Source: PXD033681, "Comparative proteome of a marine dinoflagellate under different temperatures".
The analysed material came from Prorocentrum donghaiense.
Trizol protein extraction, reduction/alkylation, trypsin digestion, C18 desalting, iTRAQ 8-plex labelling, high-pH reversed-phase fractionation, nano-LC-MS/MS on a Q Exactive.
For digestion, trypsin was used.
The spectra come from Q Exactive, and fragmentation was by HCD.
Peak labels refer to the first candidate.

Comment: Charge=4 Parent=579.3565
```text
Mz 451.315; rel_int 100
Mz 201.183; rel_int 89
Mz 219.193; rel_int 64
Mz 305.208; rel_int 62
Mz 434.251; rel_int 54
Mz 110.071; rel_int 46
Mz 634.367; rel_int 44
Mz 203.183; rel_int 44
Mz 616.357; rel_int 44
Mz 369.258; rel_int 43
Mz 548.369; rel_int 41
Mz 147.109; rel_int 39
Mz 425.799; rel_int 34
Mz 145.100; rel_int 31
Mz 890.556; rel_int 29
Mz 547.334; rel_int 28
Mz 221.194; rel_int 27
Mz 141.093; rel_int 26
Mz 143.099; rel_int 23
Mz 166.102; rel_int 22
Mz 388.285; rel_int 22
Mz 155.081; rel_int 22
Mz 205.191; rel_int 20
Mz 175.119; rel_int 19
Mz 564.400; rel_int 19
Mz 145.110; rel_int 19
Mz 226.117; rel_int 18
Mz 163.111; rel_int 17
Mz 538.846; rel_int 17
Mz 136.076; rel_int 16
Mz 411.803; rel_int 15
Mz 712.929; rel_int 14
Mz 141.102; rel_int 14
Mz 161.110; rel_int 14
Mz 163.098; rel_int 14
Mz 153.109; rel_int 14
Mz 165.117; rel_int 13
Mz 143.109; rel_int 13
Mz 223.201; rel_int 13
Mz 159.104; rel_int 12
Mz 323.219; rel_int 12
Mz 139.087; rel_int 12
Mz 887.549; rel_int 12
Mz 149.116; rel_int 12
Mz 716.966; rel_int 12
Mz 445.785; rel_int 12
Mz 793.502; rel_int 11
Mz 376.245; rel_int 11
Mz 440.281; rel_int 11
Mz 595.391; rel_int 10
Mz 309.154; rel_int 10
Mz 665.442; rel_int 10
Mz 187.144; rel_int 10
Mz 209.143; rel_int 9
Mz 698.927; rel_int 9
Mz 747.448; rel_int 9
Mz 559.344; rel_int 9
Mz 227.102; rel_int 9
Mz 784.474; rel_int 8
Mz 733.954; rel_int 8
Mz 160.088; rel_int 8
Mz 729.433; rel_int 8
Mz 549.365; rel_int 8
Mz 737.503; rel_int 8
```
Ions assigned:
int PGA: 226.117
intact tag: 305.208
b1: 434.251
y6^2+: 445.785
y1: 451.315
b2: 547.334
y2: 564.400
b3-H2O: 616.357
b3: 634.367
y3: 665.442
b8^2+: 712.929
b4-H2O: 729.433
y9^2+: 733.954
b4: 747.448
y10^2+: 784.474
y5: 793.502
y6: 890.556
Leading candidate: [iTRAQ8plex]-ELSLTGSK[iTRAQ8plex]PGATIK[iTRAQ8plex] (high, 99%)
Modifications: an iTRAQ 8-plex tag on the N-terminus, an iTRAQ 8-plex tag on K8 and an iTRAQ 8-plex tag on K14; Monoisotopic mass: 2313.4036 Da; Precursor error: -2.9 ppm; Intensity explained: 33%; Residues whose order the peaks leave open: G6-K8, G10-A11